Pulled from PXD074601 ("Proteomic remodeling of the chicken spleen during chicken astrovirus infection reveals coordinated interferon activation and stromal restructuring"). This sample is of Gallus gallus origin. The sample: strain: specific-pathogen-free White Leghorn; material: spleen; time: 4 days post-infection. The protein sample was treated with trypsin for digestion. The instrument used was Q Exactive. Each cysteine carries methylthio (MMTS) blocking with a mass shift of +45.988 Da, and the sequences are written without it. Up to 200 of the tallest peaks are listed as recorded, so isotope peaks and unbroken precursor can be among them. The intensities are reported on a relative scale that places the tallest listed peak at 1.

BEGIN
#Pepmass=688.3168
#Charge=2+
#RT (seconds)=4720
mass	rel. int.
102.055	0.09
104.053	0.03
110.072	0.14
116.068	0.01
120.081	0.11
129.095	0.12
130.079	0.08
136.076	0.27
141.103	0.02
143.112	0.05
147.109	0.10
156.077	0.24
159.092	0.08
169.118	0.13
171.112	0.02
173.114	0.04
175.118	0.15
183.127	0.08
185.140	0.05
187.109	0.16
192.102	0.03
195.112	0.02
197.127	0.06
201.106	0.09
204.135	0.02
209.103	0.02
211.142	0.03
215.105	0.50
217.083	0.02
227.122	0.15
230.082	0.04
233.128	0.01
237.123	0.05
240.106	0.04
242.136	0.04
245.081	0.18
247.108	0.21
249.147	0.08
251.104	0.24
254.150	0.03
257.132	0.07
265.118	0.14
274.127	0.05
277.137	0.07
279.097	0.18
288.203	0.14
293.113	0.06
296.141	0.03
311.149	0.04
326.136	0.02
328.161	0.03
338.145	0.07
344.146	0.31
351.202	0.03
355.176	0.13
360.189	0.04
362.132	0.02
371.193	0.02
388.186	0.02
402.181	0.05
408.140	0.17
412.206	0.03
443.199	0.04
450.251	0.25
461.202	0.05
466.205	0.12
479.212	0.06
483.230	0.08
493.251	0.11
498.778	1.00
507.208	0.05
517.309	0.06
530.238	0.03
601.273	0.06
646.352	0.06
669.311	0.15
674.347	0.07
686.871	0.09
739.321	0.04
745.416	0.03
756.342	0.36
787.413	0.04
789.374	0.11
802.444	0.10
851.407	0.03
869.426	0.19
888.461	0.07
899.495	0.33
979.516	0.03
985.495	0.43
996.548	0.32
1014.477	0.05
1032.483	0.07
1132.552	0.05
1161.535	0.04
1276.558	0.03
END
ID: VDEYLSWQQAH (confident)
Modified residues: none
Mass error: -1.0 ppm
Intensity explained: 35%
Cleavages seen: 9 of 10
Protein's organism: Gallus gallus
Neutral mass: 1374.619 Da
Specificity: one end was not made by the enzyme
Order not fixed by the main ion series: Q9-A10
Marked peaks:
mz,ion
102.055,imm(E)
110.072,imm(H)
136.076,imm(Y)
156.077,y1
159.092,imm(W)
187.109,a2
209.103,y2-H2O
215.105,b2
326.136,b3-H2O
328.161,int QQA
338.145,y3-NH3
344.146,b3
355.176,y3
402.181,int SWQ
408.140,int DEY
466.205,y4-NH3
479.212,a4
483.230,y4
507.208,b4
530.238,int SWQQ
669.311,y5
739.321,y6-NH3
756.342,y6
851.407,y7-H2O
869.426,y7
1014.477,y8-H2O
1032.483,y8
1161.535,y9
1276.558,y10